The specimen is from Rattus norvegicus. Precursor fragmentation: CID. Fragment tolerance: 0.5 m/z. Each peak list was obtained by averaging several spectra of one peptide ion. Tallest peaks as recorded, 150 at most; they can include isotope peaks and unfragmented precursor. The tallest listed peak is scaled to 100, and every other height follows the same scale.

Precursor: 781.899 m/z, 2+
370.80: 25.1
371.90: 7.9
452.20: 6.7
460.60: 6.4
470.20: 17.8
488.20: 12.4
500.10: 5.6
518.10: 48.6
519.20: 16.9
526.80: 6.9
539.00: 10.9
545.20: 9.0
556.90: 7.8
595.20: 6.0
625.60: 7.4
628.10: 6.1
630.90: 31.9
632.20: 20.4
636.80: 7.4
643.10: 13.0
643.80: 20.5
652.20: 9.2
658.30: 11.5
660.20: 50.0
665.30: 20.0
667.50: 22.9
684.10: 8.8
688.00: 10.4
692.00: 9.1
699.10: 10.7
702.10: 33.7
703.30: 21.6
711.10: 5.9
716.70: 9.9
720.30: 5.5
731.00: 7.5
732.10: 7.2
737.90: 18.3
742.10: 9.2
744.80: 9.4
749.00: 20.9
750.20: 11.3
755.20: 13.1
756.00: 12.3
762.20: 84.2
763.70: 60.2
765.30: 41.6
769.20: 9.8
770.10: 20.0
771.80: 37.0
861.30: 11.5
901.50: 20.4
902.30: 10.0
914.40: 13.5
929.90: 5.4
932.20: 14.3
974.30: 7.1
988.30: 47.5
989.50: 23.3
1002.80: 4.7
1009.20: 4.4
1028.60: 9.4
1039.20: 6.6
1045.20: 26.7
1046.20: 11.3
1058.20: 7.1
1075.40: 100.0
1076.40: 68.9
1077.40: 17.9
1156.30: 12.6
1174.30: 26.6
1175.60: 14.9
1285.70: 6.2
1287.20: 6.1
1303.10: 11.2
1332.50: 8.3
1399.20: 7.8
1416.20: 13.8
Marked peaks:
- y4+, 518.10
- y5+ +I, 630.90
- y6+ +A, 702.10
- y8+ +QA, 901.50
- y9+ +S, 988.30
- y10+ +S, 1075.40
- y13+ +SAV, 1332.50
- b5+, 488.20
- b9+, 861.30
- b10+ +A, 932.20
- b11+ +I, 1045.20
- y4-H2O+, 500.10
- y6-H2O+, 684.10
- y7-H2O+, 755.20
- y10-NH3+, 1058.20
- b6-H2O+, 556.90
- b12-H2O+ or y11-H2O+, 1156.30
- y11+ or b12+, 1174.30
- y4+ 13C, 519.20
- b11+ 13C, 1046.20
- y10+ 13C, 1076.40
Suggested sequence: TESAVSSQAAIEELK, near certain
Formula: C65H111N17O27 | Monoisotopic mass: 1561.7835 Da | Backbone bonds with an ion: 7 of 14 | Protein match: SH3 domain-containing kinase-binding protein 1 (Sh3kbp1, Q925Q9) | Location: 643-657